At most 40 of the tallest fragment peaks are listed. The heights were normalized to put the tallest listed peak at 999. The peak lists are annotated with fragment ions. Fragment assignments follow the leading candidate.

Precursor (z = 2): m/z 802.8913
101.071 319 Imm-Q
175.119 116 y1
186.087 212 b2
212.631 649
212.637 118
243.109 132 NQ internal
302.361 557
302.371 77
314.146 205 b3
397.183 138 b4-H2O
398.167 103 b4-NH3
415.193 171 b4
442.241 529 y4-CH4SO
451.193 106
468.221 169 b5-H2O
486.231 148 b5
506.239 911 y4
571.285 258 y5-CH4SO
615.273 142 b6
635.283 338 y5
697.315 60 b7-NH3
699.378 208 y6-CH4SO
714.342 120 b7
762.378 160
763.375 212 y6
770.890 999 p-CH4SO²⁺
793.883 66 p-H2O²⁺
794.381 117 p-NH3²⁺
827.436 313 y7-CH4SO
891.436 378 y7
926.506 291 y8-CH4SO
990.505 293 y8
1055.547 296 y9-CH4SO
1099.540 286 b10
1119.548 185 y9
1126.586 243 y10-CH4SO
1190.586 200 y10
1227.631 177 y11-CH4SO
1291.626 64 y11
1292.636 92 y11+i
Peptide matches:
- ANQTAEVQKEPSM(+15.99)R (99%)
PTMs: oxidation on M13 | Molecular formula: C64H109N21O25S | Calculated monoisotopic mass: 1603.7624 Da | Precursor mass error: +3.5 ppm | Explained intensity: 84% | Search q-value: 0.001 | Source protein: Dihydrolipoyllysine-residue succinyltransferase component of 2-oxoglutarate dehydrogenase complex (sucB, Q5ZY40) | Protein positions: 158-171 | Taxon: Legionella pneumophila

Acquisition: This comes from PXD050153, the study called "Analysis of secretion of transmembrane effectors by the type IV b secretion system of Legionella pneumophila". Taxon: Legionella pneumophila. The proteins underwent trypsin digestion. These are HCD spectra acquired on Q Exactive.